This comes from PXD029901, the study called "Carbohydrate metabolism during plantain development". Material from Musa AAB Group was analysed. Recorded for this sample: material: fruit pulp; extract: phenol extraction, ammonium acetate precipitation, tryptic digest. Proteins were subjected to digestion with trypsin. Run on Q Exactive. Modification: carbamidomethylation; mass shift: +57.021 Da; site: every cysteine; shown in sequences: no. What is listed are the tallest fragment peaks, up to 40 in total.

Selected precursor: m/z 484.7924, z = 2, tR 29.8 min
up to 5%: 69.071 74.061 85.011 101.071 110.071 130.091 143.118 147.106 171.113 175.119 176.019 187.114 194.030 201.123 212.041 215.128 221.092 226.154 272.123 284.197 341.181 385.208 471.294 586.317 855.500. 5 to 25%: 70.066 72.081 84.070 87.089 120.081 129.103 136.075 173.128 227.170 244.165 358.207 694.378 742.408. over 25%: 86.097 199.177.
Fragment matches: 244.165 = y2 +PK, 358.207 = y3 +N, 471.294 = y4 +L, 586.317 = y5 +D, 742.408 = y7 +GV, 284.197 = b3 +IIG, 129.103 = y1-H2O, 226.154 = y2-H2O, 341.181 = y3-NH3, 199.177 = a2, 143.118 = int(IG-CO), 171.113 = int(IG), 272.123 = int(GVD), 385.208 = int(IGVD), 70.066 = P immonium, 72.081 = V immonium, 86.097 = L/I immonium
Top hit: IIGVDLNPK (prob. 0.70) / IIGVDINPK (prob. 0.30)
I/L variants: identical fragment masses.